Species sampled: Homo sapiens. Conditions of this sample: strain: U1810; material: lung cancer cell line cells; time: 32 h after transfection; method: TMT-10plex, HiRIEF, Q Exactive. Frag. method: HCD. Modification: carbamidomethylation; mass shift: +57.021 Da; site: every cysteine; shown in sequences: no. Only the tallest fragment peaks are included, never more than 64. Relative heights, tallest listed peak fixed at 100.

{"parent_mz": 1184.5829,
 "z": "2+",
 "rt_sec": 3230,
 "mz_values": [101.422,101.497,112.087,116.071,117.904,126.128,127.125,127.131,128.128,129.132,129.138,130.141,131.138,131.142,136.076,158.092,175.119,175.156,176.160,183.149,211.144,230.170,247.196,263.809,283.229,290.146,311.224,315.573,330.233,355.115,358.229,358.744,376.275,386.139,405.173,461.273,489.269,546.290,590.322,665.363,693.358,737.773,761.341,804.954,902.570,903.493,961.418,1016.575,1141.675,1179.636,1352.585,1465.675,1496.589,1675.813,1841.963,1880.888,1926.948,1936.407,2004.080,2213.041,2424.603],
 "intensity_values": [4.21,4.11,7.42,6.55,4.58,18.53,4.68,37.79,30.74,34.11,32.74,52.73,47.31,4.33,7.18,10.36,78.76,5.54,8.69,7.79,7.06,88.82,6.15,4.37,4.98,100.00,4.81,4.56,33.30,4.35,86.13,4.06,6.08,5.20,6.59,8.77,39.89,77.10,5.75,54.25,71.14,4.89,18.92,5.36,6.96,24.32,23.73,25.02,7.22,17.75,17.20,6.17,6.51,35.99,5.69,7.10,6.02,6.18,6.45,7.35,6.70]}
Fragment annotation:
175.119,y1 +R
290.146,y2 +D
405.173,y3 +D
761.341,y6 +QVE
961.418,y8 +AE
1352.585,y11 +YVE
1465.675,y12 +I
1675.813,y14 +PL
903.493,b8
1016.575,b9 +I
1179.636,b10 +Y
590.322,b10²⁺
158.092,y1-NH3
112.087,Imm-R-NH3
136.076,Imm-Y
Proposed sequence: TKQMGFPLIYVEAEQVEDDR 90%
Mods: none | Formula: C104H162N26O35S | Mass error: +4.0 ppm | Explained intensity: 30% | Bonds covered: 9 of 19 | Protein: Puromycin-sensitive aminopeptidase (NPEPPS, P55786) | Precursor neutral mass: 2367.151 Da